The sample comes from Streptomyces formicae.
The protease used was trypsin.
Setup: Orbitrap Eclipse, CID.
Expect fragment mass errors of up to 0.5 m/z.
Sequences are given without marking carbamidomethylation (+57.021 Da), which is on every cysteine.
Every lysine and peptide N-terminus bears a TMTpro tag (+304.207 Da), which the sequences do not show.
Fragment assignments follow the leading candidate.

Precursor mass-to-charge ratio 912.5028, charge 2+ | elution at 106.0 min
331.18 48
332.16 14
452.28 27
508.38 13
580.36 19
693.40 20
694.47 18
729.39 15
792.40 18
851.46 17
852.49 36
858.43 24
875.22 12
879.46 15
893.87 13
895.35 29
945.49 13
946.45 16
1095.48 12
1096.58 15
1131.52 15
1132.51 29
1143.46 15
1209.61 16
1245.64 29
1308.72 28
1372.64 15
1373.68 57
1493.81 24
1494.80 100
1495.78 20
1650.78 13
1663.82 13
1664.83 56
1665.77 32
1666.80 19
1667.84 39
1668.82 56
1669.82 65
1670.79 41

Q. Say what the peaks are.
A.
ion	m/z
y3	331.18
b1	452.28
b3	580.36
b4	693.40
y7	729.39
a5	851.46
y8	858.43
b5	879.46
y9	945.49
b7	1095.48
y10	1131.52
y13	1372.64
b11	1493.81

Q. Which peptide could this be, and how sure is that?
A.
- FGALWSELVADGVR	99%

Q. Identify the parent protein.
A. Sulfotransferase (KY5_0676, A0A291Q2K0), residues 246 to 259.

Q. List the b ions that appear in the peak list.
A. b1, b3, b4, b5, b7 and b11.

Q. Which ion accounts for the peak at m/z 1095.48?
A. The peak at m/z 1095.48 is b7: the first 7 residues (FGALWSE), charge 1+.